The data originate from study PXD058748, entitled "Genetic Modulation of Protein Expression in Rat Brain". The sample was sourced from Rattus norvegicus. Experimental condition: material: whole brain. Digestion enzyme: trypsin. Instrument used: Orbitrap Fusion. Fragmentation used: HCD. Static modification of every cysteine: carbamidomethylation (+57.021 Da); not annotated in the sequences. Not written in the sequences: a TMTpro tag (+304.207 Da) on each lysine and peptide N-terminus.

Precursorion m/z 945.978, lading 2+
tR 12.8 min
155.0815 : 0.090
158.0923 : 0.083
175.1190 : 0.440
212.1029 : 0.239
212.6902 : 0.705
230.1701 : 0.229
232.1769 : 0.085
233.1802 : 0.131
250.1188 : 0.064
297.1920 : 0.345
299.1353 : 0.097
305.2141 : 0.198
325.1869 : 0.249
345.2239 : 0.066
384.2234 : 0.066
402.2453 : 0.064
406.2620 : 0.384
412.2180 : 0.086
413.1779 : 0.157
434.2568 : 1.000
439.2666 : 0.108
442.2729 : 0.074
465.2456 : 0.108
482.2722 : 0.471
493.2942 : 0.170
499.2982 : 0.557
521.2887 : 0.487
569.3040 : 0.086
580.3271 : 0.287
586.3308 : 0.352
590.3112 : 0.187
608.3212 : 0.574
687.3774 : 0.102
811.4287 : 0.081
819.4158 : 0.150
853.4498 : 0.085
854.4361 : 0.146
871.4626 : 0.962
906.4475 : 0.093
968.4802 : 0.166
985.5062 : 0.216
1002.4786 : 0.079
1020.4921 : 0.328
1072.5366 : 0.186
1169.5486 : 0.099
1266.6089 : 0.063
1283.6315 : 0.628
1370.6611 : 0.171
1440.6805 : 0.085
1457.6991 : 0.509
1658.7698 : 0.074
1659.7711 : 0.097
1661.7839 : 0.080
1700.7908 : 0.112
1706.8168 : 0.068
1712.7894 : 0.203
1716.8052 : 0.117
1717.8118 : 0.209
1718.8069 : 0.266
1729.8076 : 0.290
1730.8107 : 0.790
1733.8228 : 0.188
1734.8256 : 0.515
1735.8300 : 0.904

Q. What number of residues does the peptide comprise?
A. Residue count: 16.

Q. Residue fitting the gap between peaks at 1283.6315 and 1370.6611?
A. Difference 87.0296, in line with serine (S) (residue mass 87.0320).

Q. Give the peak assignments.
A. 175.1190 y1 | 345.2239 y3 | 402.2453 y4 | 499.2982 y5 | 586.3308 y6 | 687.3774 y7 | 871.4626 y9 | 985.5062 y10 | 1072.5366 y11 | 1283.6315 y13 | 1370.6611 y14 | 1457.6991 y15 | 434.2568 b1 | 521.2887 b2 | 608.3212 b3 | 819.4158 b5 | 906.4475 b6 | 1020.4921 b7 | 158.0923 y1-17 | 482.2722 y5-17 | 569.3040 y6-17 | 853.4498 y9-18 | 854.4361 y9-17 | 968.4802 y10-17 | 1169.5486 y12-17 | 1266.6089 y13-17 | 1440.6805 y15-17 | 590.3112 b3-18 | 1002.4786 b7-18 | 406.2620 a1 | 493.2942 a2 | 580.3271 a3 | 155.0815 int PG | 212.1029 int PN | 299.1353 int SPN | 325.1869 int PGGI | 413.1779 int PNSN | 305.2141 tag ion

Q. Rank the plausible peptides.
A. ESSPNSNPSTSPGGIR, firm

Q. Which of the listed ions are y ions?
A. y1, y3, y4, y5, y6, y7, y9, y10, y11, y13, y14 and y15.

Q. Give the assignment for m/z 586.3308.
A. Assignment for m/z 586.3308: y6, i.e. the last 6 residues (SPGGIR), charge 1+.

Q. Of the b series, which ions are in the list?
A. b1, b2, b3, b5, b6 and b7.

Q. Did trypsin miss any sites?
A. No missed cleavages.